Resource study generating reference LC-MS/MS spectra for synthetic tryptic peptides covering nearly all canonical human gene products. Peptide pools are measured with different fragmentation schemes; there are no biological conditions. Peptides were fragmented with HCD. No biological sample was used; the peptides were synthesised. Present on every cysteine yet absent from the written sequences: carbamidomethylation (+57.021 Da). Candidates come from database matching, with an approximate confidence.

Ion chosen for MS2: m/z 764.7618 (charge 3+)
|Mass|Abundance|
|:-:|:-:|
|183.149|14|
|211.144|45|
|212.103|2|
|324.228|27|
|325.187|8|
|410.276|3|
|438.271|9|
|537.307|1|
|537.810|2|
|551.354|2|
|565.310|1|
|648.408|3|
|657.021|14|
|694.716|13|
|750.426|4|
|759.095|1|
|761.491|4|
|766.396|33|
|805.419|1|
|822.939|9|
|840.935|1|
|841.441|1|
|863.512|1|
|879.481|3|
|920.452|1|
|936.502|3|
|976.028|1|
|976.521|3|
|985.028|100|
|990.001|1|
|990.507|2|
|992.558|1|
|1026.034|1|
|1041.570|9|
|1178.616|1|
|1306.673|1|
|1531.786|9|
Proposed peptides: {"PIIPNLLPQGAGEEIGKTAAFR": 0.99}
PTMs: none | Intensity explained: 95% | Bonds covered: 12 of 21 | Neutral mass: 2291.264 Da
Labelled peaks:
183.149 a2
211.144 b2
212.103 PN internal
324.228 b3
325.187 IPN internal
438.271 IIPN internal
565.310 y5
648.408 b6
657.021 y19 3+
694.716 y20 3+
750.426 y7
761.491 b7
766.396 y15 2+
822.939 y16 2+
863.512 y8
879.481 y17 2+
936.502 y18 2+
976.028 y19-H2O 2+
976.521 y19-NH3 2+
985.028 y19 2+
992.558 y9
1041.570 y20 2+
1178.616 y11
1306.673 y13
1531.786 y15